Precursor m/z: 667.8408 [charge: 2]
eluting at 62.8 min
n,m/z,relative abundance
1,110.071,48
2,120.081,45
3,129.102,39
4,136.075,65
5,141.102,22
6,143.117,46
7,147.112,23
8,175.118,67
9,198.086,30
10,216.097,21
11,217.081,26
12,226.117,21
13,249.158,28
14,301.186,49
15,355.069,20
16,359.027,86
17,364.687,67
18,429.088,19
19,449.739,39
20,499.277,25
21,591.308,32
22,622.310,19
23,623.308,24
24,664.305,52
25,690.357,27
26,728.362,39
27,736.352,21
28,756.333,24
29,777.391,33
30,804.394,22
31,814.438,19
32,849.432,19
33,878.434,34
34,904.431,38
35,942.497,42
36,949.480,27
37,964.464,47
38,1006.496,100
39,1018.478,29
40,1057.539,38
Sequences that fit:
- ASGIGATLGM[Oxidation]DGLR: 99%
Mods: oxidation on M10
Mass error: +0.8 ppm
Share of listed intensity explained: 30%
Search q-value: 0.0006
Fragment ions:
175.118: y1
664.305: y6
777.391: y7
878.434: y8
949.480: y9
1006.496: y10
216.097: b3
814.438: y8-CH4SO
942.497: y10-CH4SO
623.308: y13-H2O++
198.086: b3-H2O

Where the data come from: The sample derives from Marchantia polymorpha. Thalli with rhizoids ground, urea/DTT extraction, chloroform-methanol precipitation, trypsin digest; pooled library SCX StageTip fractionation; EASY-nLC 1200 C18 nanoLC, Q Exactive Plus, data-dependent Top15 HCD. Recorded for this sample: run type: fraction series; material: thallus with rhizoids; pooled conditions: Tak-1, Tak-2, Mpfer-1, Mpmri-1; extract: strong cation exchange fractionation; fraction: SCX fraction 7. Protein cleavage by trypsin. Mass spectrometer: Q Exactive Plus. Fragmentation method: HCD.